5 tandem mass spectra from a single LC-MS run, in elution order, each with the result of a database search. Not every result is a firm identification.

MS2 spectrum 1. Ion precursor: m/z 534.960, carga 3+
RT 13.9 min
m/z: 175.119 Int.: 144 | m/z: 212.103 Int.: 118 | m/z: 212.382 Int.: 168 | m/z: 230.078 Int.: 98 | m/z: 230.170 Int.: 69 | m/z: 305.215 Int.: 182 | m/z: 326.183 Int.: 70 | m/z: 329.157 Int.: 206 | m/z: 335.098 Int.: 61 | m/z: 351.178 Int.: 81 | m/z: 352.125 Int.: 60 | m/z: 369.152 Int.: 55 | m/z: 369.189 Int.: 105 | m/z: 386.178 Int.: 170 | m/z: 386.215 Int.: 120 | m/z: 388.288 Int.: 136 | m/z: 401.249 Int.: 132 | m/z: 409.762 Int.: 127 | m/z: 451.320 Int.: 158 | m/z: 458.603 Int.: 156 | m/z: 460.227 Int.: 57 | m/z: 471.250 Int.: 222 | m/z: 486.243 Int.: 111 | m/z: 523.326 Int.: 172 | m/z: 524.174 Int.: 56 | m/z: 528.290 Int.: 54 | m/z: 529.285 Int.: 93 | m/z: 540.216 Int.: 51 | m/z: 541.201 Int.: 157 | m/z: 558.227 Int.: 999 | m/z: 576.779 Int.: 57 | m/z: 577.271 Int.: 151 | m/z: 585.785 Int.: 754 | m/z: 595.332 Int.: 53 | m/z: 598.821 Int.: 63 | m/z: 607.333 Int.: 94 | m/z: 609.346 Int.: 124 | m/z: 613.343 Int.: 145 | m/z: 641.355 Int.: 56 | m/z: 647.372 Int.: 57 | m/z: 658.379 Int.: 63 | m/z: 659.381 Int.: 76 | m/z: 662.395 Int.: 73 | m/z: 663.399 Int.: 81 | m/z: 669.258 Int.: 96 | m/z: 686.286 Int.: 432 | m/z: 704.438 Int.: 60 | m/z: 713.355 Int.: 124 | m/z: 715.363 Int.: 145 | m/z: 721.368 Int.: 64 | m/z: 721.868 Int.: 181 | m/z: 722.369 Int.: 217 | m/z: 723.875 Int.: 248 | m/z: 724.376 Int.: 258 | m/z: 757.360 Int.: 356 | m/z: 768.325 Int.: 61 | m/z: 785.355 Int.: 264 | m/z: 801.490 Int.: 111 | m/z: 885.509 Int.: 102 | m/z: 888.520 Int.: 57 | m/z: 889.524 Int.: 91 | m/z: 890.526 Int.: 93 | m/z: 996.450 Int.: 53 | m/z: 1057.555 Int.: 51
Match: NDRGDQVPNRK[+304.2071] 99%
Mods: a TMTpro tag on K11 | Calculated mass: 1601.8559 Da | Protein: Cell division cycle and apoptosis regulator protein 1 (Ccar1, Q8CH18) | Residues: 302-312 | Organism: Mus musculus
Annotated peaks: 230.08 -> b2; 305.22 -> cleaved tag; 329.16 -> internal DRG; 369.15 -> b3-NH3; 386.18 -> b3; 401.25 -> y4-NH3^2; 409.76 -> y4^2; 451.32 -> y1; 458.60 -> y9^3; 523.33 -> y6^2; 529.29 -> parent-NH3^3; 540.22 -> b5-H2O; 541.20 -> b5-NH3; 558.23 -> b5; 576.78 -> b10^2; 609.35 -> y8^2; 669.26 -> b6-NH3; 686.29 -> b6; 704.44 -> y3-NH3; 757.36 -> a7; 768.33 -> b7-NH3; 785.36 -> b7; 801.49 -> y4-NH3; 996.45 -> b9

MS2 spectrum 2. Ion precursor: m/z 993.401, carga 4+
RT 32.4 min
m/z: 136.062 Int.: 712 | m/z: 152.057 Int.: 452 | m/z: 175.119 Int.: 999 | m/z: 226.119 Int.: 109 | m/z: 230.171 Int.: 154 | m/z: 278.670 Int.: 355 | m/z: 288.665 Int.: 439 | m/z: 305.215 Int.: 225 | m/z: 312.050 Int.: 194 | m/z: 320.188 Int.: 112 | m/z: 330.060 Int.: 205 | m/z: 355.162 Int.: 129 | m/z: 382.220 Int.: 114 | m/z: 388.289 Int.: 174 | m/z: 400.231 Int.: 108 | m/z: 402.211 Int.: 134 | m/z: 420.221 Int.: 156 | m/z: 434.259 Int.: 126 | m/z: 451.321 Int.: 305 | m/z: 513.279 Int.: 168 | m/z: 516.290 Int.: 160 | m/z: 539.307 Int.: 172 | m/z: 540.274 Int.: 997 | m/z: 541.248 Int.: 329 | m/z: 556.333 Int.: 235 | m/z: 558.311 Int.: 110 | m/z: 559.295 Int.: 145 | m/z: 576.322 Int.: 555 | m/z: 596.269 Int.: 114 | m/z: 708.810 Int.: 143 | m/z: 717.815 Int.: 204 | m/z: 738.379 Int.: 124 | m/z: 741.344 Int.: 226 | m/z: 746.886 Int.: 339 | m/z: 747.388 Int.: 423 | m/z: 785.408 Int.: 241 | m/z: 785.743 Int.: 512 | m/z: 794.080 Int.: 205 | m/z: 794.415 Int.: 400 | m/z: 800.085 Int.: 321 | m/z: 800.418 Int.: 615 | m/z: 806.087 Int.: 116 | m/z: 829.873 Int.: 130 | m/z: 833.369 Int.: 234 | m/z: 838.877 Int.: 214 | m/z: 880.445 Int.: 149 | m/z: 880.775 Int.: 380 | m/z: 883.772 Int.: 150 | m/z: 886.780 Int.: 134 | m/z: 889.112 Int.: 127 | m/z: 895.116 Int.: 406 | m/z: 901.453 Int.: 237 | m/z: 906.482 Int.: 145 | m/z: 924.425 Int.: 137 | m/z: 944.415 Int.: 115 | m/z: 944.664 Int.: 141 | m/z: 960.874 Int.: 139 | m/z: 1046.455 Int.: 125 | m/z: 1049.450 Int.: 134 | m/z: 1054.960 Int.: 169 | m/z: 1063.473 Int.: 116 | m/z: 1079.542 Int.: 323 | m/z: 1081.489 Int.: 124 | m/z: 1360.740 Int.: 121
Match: [+304.2071]-RNAGSSSDGTEDS[+79.9663]DFS[+79.9663]TDLEHTDSSESDGTSRR selected as M+1 30%; else [+304.2071]-RNAGSSSDGTEDS[+79.9663]DFSTDLEHT[+79.9663]DSSESDGTSRR selected as M+1 25%; else [+304.2071]-RNAGSSSDGTEDS[+79.9663]DFST[+79.9663]DLEHTDSSESDGTSRR selected as M+1 20%; else something unlisted 25%
Annotated peaks (first sequence): 175.12 -> y1; 288.67 -> y5^2; 305.22 -> cleaved tag; 402.21 -> internal GTSR; 540.27 -> b8^2; 541.25 -> y10^2; 558.31 -> y5-H2O; 559.30 -> y5-NH3; 576.32 -> y5; 708.81 -> y13-H2O^2; 717.82 -> y13^2; 741.34 -> b12^2; 829.87 -> y15-H2O^2; 833.37 -> b14-H3PO4^2; 838.88 -> y15^2; 1054.96 -> y19-H3PO4^2; 1063.47 -> y10-H2O; 1079.54 -> b8; 1081.49 -> y10

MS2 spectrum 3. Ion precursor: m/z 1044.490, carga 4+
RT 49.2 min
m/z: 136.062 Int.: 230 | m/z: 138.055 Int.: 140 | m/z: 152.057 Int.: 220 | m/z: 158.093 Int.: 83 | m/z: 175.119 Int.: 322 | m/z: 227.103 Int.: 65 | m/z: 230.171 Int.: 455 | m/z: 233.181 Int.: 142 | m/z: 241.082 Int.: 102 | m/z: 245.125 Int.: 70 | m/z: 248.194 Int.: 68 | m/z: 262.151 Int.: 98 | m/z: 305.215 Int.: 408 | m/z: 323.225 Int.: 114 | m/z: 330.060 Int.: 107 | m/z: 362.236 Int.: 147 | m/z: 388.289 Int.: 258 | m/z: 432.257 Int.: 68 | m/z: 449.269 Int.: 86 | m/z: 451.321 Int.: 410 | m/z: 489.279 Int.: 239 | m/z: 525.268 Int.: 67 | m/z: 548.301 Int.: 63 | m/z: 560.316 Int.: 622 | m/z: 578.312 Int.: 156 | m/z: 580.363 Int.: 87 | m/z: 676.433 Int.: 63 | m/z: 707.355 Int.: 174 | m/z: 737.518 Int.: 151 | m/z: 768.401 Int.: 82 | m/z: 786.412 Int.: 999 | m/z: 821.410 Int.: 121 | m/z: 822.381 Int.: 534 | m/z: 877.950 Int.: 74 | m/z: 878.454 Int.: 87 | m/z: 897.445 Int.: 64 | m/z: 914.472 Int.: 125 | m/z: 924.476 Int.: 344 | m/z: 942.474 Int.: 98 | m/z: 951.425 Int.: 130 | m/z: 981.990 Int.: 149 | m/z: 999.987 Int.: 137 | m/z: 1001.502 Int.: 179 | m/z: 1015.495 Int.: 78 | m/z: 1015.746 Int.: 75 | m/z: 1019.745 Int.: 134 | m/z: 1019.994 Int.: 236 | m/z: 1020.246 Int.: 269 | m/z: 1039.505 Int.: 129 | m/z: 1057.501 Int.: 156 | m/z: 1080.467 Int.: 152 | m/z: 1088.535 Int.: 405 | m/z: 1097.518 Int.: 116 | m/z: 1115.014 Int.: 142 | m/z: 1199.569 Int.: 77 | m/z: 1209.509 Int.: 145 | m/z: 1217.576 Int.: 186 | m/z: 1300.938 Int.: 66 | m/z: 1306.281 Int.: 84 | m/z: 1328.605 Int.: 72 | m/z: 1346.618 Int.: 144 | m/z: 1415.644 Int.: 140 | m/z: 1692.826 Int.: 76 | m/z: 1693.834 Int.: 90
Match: [+304.2071]-GSEEDEEEK[+304.2071]LEDDDK[+304.2071]S[+79.9663]EESSQPEAGAVSR selected as M+1 99%
Mods: a TMTpro tag on the N-terminus, a TMTpro tag on K9, a TMTpro tag on K15 and phosphorylation on S16 | Calculated mass: 4172.9216 Da | Protein: Chromodomain-helicase-DNA-binding protein 7 (Chd7, A2AJK6) | Residues: 2225-2253 | Organism: Mus musculus
Annotated peaks: 158.09 -> y1-NH3; 175.12 -> y1; 227.10 -> internal PE; 245.13 -> y2-NH3; 262.15 -> y2; 305.22 -> cleaved tag; 362.24 -> b1; 432.26 -> y4; 449.27 -> b2; 489.28 -> y5; 525.27 -> internal PEAGAV; 560.32 -> y6; 578.31 -> b3; 707.36 -> b4; 768.40 -> y8-H2O; 786.41 -> y8; 821.41 -> b9^2; 822.38 -> b5; 877.95 -> b10^2; 878.45 -> b10^2 13C; 897.45 -> y9-NH3; 914.47 -> y9; 924.48 -> y15-H3PO4^2; 942.47 -> b11^2; 951.43 -> b6; 981.99 -> y16-H3PO4^2; 999.99 -> b12^2; 1001.50 -> y10; 1019.75 -> parent-H3PO4^4; 1019.99 -> parent-H3PO4^4 13C; 1020.25 -> parent-H3PO4^4 13C2; 1039.51 -> y17-H3PO4^2; 1057.50 -> b13^2; 1080.47 -> b7; 1088.54 -> y11; 1115.01 -> b14^2; 1209.51 -> b8; 1217.58 -> y12; 1328.61 -> y13-H2O; 1346.62 -> y13; 1415.64 -> y14-H3PO4

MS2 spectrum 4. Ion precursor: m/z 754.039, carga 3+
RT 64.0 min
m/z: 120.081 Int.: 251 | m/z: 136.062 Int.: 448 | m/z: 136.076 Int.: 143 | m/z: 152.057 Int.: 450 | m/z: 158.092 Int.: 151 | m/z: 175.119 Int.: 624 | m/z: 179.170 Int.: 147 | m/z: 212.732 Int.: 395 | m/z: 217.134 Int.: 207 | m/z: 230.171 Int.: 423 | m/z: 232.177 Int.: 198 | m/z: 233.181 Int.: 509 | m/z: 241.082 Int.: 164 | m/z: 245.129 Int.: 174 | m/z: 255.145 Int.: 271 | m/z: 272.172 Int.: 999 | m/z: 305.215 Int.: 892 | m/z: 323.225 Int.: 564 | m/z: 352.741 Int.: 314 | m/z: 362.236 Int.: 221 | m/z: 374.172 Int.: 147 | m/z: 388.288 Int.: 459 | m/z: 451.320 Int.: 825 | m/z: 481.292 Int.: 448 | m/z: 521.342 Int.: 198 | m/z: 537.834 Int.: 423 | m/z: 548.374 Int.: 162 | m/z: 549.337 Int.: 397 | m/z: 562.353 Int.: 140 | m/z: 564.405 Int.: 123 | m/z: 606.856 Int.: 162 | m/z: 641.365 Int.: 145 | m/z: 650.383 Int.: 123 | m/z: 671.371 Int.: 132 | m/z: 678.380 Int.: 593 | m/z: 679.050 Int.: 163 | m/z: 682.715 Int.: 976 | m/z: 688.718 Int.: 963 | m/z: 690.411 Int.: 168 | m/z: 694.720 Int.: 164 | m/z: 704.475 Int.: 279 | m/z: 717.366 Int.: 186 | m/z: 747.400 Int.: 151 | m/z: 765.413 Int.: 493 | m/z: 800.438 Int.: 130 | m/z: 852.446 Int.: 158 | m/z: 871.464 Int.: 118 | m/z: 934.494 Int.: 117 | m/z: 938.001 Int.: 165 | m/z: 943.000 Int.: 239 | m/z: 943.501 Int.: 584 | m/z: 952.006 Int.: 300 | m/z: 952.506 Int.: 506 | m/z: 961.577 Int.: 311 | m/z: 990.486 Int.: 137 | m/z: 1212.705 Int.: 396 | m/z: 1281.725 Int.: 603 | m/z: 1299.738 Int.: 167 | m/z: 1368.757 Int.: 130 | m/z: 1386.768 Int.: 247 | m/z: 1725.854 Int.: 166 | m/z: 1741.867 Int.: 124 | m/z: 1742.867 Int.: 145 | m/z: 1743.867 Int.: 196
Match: no confident match

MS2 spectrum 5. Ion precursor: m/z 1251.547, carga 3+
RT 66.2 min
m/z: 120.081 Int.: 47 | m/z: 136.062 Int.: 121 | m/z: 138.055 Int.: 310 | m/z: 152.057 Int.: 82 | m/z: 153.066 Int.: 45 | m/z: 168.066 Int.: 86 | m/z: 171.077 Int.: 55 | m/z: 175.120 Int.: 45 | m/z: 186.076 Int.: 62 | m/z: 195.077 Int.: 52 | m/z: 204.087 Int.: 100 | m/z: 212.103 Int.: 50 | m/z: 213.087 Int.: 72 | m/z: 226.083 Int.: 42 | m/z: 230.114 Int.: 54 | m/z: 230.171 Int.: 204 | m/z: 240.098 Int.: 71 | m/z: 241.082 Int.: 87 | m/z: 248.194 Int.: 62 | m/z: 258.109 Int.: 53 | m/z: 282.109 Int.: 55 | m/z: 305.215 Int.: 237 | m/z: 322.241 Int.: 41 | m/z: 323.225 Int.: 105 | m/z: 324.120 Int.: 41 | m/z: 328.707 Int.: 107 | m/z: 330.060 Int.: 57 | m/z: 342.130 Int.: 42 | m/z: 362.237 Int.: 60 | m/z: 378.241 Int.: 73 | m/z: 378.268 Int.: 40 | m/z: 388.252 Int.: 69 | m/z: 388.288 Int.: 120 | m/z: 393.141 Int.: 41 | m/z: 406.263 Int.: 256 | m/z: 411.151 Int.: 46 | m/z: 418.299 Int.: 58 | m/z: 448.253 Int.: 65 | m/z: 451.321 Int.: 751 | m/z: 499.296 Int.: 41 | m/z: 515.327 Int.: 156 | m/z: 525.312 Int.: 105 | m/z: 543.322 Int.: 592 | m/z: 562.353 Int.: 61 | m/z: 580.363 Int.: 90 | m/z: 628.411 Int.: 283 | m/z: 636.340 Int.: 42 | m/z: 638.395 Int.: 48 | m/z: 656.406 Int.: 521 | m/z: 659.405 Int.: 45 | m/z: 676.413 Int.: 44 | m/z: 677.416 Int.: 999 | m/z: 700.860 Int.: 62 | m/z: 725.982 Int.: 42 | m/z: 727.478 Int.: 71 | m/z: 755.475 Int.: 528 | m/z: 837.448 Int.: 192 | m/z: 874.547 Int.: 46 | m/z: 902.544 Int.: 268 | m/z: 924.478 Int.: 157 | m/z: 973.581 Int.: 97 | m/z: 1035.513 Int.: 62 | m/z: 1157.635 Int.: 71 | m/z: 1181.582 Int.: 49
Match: [+304.2071]-THIVFAS[+79.9663]DNES[+79.9663]ETEETSTQEQSC[+57.0215]PEK[+304.2071] selected as M+1 30%; else [+304.2071]-THIVFAS[+79.9663]DNESETEETS[+79.9663]TQEQSC[+57.0215]PEK[+304.2071] selected as M+1 25%; else [+304.2071]-THIVFAS[+79.9663]DNESET[+79.9663]EETSTQEQSC[+57.0215]PEK[+304.2071] selected as M+1 15%; else [+304.2071]-THIVFAS[+79.9663]DNESETEET[+79.9663]STQEQSC[+57.0215]PEK[+304.2071] selected as M+1 15%; else something unlisted 15%
Protein: Nucleolar protein 8 (Nol8, Q3UHX0) | Residues: 777-802 | Organism: Mus musculus
Annotated peaks (first sequence): 120.08 -> F immonium; 212.10 -> internal TQ-H2O; 230.11 -> internal TQ; 240.10 -> internal QE-H2O; 258.11 -> internal QE; 305.22 -> cleaved tag; 328.71 -> b3^2; 378.24 -> b4^2; 378.27 -> a1; 406.26 -> b1; 451.32 -> y1; 515.33 -> a2; 525.31 -> b2-H2O; 543.32 -> b2; 562.35 -> y2-H2O; 580.36 -> y2; 628.41 -> a3; 636.34 -> b9-H3PO4^2; 638.40 -> b3-H2O; 656.41 -> b3; 659.41 -> y3-H2O; 677.42 -> y3; 700.86 -> b10-H3PO4^2; 727.48 -> a4; 755.48 -> b4; 837.45 -> y4; 874.55 -> a5; 902.54 -> b5; 924.48 -> y5; 973.58 -> b6; 1035.51 -> y6-NH3; 1157.64 -> b8-H3PO4; 1181.58 -> y7

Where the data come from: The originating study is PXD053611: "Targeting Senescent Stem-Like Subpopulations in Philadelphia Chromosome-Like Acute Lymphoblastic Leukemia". Species sampled: Mus musculus. Digestion enzyme: trypsin. The peptide ions were fragmented by HCD; the mass spectrometer was Q Exactive HF.